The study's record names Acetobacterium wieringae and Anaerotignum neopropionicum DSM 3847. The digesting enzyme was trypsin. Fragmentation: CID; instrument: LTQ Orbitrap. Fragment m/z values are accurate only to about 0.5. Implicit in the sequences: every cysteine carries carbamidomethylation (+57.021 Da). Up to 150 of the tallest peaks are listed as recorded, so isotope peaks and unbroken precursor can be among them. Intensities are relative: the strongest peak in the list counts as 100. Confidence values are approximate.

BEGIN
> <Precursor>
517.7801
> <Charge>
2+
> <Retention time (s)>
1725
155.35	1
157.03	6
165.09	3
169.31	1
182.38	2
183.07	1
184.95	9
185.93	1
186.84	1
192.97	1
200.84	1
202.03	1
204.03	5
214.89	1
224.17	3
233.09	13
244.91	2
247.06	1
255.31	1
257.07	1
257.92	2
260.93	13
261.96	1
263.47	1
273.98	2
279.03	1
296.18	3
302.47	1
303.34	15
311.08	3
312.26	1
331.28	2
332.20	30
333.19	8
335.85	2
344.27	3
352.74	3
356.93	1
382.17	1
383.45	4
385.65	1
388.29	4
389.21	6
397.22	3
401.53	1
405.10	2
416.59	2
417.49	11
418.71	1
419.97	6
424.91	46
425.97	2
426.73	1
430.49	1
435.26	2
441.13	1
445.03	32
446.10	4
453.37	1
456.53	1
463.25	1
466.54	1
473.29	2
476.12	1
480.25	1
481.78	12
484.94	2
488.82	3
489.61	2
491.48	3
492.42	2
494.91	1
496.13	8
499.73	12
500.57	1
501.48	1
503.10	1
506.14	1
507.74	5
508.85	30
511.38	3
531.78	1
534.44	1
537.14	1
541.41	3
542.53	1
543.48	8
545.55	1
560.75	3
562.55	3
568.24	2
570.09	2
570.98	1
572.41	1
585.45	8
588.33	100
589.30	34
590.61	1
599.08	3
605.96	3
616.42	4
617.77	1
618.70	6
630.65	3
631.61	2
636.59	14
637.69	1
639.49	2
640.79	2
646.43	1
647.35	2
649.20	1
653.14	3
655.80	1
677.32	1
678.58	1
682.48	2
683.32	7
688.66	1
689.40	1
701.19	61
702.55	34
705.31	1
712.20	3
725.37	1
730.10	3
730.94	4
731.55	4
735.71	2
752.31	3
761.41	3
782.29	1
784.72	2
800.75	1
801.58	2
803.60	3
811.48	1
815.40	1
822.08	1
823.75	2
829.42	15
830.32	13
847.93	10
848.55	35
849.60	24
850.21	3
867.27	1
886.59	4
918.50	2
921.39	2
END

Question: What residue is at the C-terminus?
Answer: That is lysine (K).

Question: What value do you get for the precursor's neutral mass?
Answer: By the relation M = (m/z − 1.00728) × 2, M is 1033.546 Da.

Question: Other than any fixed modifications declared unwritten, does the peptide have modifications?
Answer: No, none to report.

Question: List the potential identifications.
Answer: LDAFAALEGK 0.90

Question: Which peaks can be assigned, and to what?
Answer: 204.03 = y2, 588.33 = y6, 702.55 = b7, 508.85 = precursor-H2O 2+

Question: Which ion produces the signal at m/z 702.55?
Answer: Peak m/z 702.55 -> b7: the first 7 residues (LDAFAAL), charge 1+.